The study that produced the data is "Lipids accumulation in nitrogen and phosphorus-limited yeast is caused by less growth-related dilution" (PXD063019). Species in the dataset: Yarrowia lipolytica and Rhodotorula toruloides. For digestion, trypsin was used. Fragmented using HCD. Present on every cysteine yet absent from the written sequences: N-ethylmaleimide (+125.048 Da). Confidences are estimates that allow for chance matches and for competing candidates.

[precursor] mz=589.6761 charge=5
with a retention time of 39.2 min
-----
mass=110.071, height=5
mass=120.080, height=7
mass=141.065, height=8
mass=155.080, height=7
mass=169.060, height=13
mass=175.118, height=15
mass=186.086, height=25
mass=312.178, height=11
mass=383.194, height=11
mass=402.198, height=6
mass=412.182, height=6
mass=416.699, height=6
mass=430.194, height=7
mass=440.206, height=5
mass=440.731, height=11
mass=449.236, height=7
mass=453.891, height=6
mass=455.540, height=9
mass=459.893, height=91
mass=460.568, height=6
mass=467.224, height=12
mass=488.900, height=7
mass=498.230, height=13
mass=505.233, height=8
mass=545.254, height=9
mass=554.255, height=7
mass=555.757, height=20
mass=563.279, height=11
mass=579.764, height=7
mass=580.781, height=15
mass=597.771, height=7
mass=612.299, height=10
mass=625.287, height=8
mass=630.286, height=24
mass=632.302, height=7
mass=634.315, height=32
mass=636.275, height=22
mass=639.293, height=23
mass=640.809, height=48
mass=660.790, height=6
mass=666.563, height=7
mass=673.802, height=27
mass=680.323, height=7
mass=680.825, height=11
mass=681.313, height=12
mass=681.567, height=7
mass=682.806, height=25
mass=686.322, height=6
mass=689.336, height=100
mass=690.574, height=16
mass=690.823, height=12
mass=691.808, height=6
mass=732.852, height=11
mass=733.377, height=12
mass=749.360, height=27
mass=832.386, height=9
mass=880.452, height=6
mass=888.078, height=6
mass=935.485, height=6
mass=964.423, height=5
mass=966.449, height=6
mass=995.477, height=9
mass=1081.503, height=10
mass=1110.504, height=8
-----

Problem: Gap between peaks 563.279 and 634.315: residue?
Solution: Here the gap is 71.036, a match for alanine (A) with its residue mass of 71.037.

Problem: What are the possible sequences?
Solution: ANPPASTGPSHTSSSTSPGLDDFVANHHR, probability 99%

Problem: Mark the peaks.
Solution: y12^2+ (689.336) | y12^3+ (459.893) | y11^2+ (640.809) | y5 (634.315) | b2 (186.086) | y9^2+ (555.757) | y1 (175.118) | b2-17 (169.060) | y6 (733.377) | b15-18^2+ (681.313) | y13^2+ (732.852) | int(PGLD) (383.194) | y4 (563.279) | y12-17^2+ (680.825) | y7^2+ (440.731) | y2 (312.178) | y10^2+ (612.299) | y8 (995.477) | y9 (1110.504) | y3 (449.236) | imm. F (120.080) | y11-17^2+ (632.302) | y12-18^2+ (680.323) | int(GP) (155.080) | y13^3+ (488.900) | y26^3+ (888.078) | y7 (880.452) | imm. H (110.071)

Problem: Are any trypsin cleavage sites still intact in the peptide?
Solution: No, none.